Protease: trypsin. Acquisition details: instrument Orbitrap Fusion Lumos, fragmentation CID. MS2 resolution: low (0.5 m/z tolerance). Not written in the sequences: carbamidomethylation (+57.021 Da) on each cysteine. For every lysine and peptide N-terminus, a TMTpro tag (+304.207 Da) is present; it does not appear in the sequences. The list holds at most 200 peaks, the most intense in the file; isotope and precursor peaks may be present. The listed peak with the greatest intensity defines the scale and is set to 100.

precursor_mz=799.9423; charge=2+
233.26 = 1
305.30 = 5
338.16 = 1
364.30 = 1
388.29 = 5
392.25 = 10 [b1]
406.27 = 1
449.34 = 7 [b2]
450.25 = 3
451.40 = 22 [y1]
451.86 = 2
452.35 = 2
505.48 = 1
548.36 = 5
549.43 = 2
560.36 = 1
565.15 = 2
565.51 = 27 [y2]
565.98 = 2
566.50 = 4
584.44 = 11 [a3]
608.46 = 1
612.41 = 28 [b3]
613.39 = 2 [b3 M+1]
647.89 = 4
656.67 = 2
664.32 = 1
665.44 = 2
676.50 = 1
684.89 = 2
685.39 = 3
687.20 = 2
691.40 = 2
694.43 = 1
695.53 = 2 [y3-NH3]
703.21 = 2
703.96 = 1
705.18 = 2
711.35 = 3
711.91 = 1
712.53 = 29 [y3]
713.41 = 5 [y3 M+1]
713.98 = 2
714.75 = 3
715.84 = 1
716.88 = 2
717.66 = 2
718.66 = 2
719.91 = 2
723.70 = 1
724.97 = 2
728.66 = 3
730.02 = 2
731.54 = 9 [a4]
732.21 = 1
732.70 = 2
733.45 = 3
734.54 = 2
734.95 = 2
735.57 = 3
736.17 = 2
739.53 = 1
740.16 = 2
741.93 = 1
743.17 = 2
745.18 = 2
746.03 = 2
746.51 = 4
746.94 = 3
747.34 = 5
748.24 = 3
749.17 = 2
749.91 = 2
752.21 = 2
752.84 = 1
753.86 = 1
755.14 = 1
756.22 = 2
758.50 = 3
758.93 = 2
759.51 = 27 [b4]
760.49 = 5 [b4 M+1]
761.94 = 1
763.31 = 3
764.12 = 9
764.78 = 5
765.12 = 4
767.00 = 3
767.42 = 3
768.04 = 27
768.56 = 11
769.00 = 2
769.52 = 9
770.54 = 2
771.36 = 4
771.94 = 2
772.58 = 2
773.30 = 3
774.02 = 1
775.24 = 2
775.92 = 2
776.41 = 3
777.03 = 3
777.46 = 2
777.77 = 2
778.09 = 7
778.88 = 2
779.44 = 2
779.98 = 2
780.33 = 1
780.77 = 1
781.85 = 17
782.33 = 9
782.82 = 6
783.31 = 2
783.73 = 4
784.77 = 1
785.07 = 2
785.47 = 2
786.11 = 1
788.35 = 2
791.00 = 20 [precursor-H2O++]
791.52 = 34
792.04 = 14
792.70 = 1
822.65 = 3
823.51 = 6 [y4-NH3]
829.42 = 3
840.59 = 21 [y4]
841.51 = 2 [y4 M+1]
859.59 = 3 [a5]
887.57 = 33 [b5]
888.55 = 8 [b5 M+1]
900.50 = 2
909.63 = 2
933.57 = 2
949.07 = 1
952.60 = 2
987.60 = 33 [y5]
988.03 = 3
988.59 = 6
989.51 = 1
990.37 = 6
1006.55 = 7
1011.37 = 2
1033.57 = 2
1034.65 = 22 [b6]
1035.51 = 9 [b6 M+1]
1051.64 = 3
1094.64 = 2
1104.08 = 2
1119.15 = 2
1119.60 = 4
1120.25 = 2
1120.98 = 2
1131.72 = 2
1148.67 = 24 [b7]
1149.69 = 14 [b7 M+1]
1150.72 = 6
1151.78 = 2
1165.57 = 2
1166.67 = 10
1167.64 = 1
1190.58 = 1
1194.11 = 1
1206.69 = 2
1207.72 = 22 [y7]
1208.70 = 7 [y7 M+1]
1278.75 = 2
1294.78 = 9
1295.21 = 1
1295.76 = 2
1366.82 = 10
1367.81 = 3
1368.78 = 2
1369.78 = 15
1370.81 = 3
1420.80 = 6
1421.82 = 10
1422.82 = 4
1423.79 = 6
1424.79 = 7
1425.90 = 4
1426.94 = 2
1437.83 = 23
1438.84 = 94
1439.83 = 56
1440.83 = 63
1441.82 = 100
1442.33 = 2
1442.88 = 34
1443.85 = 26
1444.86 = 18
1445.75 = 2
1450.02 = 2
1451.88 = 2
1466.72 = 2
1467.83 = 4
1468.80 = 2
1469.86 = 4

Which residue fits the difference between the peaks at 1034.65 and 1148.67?
gap=114.02; residue=asparagine (N); residue mass=114.04

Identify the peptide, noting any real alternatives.
SGYFQFNK - very strong, 99%

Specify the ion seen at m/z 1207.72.
Ion y7 is the peak at m/z 1207.72: the last 7 residues (GYFQFNK), charge 1+.

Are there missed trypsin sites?
None present.